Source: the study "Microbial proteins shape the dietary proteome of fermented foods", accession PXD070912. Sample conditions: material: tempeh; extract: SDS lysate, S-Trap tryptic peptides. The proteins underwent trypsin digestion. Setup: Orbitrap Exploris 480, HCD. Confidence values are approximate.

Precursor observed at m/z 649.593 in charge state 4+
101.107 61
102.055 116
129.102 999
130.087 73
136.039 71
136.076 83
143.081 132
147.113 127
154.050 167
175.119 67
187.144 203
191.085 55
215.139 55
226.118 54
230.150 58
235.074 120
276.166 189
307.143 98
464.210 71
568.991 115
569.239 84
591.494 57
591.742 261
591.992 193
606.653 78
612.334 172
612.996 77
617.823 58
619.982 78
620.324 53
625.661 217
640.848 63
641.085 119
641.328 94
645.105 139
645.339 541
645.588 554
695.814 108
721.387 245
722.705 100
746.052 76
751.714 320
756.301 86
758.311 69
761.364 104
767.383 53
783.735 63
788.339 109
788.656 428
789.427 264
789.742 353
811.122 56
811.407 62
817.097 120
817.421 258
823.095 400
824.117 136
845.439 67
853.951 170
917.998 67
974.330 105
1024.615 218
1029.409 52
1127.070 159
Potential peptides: {"KTISSEDKPFNLRSRDPIYSNK": "strong"}
PTMs: none | Calculated mass: 2594.3453 Da | Share of listed intensity explained: 46% | Backbone bonds with an ion: 8 of 21 | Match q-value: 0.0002
Peak labels: 101.107 (a1) | 102.055 (immonium E) | 129.102 (y1-H2O) | 130.087 (y1-NH3) | 136.076 (immonium Y) | 147.113 (y1) | 230.150 (b2) | 612.334 (y15+++) | 625.661 (b16+++) | 645.339 (prec-NH3++++) | 645.588 (prec-NH3++++ isotope) | 721.387 (y6) | 722.705 (y18+++) | 751.714 (y19+++) | 761.364 (b7) | 823.095 (y21+++) | 845.439 (y14-NH3++) | 853.951 (y14++) | 917.998 (y15++) | 1127.070 (y19++)